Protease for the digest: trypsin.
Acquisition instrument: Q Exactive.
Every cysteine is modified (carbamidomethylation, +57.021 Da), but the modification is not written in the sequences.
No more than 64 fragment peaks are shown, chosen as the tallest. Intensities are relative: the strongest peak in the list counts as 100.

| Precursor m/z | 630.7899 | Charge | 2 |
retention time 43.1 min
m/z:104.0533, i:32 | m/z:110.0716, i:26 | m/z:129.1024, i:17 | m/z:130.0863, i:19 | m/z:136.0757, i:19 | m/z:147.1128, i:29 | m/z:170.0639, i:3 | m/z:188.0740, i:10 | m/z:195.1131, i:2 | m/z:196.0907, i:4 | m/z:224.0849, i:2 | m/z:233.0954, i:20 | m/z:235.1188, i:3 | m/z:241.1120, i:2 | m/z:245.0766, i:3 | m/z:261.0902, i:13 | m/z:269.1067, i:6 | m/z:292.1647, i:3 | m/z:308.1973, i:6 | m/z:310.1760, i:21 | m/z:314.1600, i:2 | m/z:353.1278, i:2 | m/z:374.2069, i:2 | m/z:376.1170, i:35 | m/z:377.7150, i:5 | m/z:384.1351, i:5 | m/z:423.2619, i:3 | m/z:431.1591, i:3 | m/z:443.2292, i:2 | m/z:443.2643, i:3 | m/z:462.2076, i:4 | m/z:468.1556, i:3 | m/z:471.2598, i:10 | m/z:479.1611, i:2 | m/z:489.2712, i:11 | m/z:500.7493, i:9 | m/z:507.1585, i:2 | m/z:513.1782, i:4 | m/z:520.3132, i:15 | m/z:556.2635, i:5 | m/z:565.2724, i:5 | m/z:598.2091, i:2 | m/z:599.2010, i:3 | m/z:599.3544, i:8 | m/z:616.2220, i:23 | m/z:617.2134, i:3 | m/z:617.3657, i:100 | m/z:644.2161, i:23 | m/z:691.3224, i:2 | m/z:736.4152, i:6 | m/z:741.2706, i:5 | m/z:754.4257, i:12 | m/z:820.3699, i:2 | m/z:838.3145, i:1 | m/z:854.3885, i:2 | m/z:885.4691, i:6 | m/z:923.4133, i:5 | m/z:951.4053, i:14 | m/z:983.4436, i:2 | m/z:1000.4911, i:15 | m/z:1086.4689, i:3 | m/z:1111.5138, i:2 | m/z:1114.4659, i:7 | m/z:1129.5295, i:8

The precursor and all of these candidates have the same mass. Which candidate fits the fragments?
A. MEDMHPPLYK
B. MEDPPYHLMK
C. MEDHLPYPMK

Best fit: A
Looking at matched b and y ions, we get 20 for A, 11 for B and 12 for C.

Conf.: very high, 99%
Annotation: 104.0533 = immonium M, 110.0716 = immonium H, 129.1024 = y1-H2O, 130.0863 = y1-NH3, 136.0757 = immonium Y, 147.1128 = y1, 195.1131 = internal-PP, 233.0954 = a2, 235.1188 = internal-HP, 241.1120 = internal-MH-CO, 245.0766 = internal-ED, 261.0902 = b2, 269.1067 = internal-MH, 292.1647 = y2-H2O, 308.1973 = internal-PPL, 310.1760 = y2, 374.2069 = internal-PLY, 376.1170 = b3, 377.7150 = y6++, 384.1351 = internal-DMH, 423.2619 = y3, 471.2598 = internal-PPLY, 479.1611 = a4, 500.7493 = y8++, 507.1585 = b4, 513.1782 = internal-EDMH, 520.3132 = y4, 556.2635 = y9-H2O++, 565.2724 = y9++, 616.2220 = a5, 617.3657 = y5, 644.2161 = b5, 741.2706 = b6, 754.4257 = y6, 838.3145 = b7, 885.4691 = y7, 923.4133 = a8, 951.4053 = b8, 1000.4911 = y8, 1086.4689 = a9, 1111.5138 = y9-H2O, 1114.4659 = b9, 1129.5295 = y9